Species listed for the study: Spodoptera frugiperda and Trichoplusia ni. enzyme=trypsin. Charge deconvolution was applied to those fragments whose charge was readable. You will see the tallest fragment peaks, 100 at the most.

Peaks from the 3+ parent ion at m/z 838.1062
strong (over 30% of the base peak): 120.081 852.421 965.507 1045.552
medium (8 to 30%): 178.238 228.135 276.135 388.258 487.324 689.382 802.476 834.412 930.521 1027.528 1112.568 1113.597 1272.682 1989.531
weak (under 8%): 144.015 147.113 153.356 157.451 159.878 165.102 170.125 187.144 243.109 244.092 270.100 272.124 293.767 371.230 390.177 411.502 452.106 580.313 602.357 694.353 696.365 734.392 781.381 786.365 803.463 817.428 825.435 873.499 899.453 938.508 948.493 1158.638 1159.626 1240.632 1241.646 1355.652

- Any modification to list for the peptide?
  Yep: deamidation on N14.

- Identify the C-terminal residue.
  K, lysine.

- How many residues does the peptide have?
  Length: 23 residues.

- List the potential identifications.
  ITLDHNSAIFQNLN[Deamidated]GALSDVQLK
P(correct): 0.99
Runners-up: -

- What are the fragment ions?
  120.081 (imm(F)); 147.113 (y1); 187.144 (a2); 228.135 (internal NL); 243.109 (internal QN); 244.092 (internal N[Deamidated]GA); 276.135 (internal FQ); 371.230 (y3-NH3); 388.258 (y3); 390.177 (internal FQN); 487.324 (y4); 580.313 (b5); 602.357 (y5); 689.382 (y6); 694.353 (b6); 734.392 (b13²⁺); 781.381 (b7); 802.476 (y7); 834.412 (b8-H2O); 852.421 (b8); 873.499 (y8); 930.521 (y9); 965.507 (b9); 1027.528 (y10-H2O); 1045.552 (y10); 1112.568 (b10); 1158.638 (y11); 1240.632 (b11); 1272.682 (y12)